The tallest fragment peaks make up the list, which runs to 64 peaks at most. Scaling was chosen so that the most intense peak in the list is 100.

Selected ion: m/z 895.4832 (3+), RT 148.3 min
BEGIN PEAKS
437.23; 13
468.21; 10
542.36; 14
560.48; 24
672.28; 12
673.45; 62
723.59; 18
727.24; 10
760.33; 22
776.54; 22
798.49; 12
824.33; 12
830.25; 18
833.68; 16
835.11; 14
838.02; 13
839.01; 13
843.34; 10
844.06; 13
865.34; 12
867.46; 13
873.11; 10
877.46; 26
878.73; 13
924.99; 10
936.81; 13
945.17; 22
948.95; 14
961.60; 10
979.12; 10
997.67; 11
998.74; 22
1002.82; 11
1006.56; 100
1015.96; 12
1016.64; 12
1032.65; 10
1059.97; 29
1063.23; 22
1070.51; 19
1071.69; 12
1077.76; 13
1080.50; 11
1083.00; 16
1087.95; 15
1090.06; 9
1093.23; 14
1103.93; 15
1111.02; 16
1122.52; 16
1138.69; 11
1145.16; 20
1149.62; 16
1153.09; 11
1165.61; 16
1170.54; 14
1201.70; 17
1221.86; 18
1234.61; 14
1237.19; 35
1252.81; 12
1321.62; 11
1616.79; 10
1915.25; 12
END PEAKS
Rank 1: IADFLIPTYSYVSVIELSNYLAGK[+8.0142]
Chance of being right: 90%
Also possible: none
PTMs: a heavy SILAC label on K24
Chemical formula: C121[13C]6H194N24[15N]2O37
Mass error: +1.4 ppm
Share of listed intensity explained: 35%
Bond coverage: 7 of 23
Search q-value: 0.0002
Source protein: Coproheme decarboxylase (chdC, A6QEP0)
Species: Staphylococcus aureus
Measured neutral mass: 2683.428 Da
Order taken from the database: I1-L5, I6-P7, T8-I15, E16-L17, S18-Y20, G23-K24
Peak identities:
542.36 → b5-H2O or y5-NH3
560.48 → b5
673.45 → y6 or b6
760.33 → y7
776.54 → b14-H2O²⁺
997.67 → b18-H2O²⁺ or y18-H2O²⁺
1002.82 → y9
1006.56 → y18²⁺ or b18²⁺
1016.64 → b9-H2O
1063.23 → y19²⁺
1145.16 → b20²⁺
1201.70 → b21²⁺
1237.19 → b22²⁺
1915.25 → y17

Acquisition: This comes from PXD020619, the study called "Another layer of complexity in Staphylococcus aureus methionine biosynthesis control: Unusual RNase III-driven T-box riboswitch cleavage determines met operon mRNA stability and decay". The sample analysed here came from Staphylococcus aureus subsp. aureus str. Newman. Proteins were cut into peptides with trypsin. Fragment ions were generated by CID. Expect fragment mass errors of up to 0.5 m/z.